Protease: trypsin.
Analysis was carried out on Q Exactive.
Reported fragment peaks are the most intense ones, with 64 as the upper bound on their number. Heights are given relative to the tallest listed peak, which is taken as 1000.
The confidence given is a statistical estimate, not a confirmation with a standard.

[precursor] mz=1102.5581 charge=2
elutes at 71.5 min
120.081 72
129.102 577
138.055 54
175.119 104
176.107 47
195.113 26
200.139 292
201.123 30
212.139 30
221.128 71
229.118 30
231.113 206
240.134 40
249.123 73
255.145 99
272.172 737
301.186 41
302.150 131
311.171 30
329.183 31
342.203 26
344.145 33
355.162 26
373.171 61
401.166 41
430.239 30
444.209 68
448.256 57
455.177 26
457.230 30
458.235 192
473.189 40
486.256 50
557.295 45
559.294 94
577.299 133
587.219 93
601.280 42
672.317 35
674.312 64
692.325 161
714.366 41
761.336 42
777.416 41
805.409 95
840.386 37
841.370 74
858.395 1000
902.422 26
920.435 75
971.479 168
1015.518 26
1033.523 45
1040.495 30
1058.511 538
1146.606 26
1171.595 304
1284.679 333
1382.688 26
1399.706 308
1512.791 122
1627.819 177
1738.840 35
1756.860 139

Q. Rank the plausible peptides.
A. FTAKEDIDLLSIPSSEGEPR
P(correct): 0.99
Close rivals: none

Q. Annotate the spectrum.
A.
120.081 imm(F)
175.119 y1
200.139 AK internal
201.123 LS internal
221.128 a2
229.118 DI internal
231.113 b2-18
249.123 b2
255.145 y2-17
272.172 y2
301.186 TAK internal
302.150 b3-18
311.171 AKE-18 internal
329.183 AKE internal
342.203 IDL internal
344.145 DID internal
355.162 KED-18 internal
373.171 KED internal
401.166 PSSE internal
444.209 AKED internal
448.256 b4
457.230 DIDL internal
458.235 y4
473.189 EDID internal
486.256 KEDI internal
577.299 b5
674.312 y6
692.325 b6
761.336 y7
777.416 a7
805.409 b7
840.386 y8-18
841.370 y8-17
858.395 y8
902.422 b8-18
920.435 b8
971.479 y9
1033.523 b9
1040.495 y10-18
1058.511 y10
1146.606 b10
1171.595 y11
1284.679 y12
1382.688 y13-17
1399.706 y13
1512.791 y14
1627.819 y15
1738.840 y16-18
1756.860 y16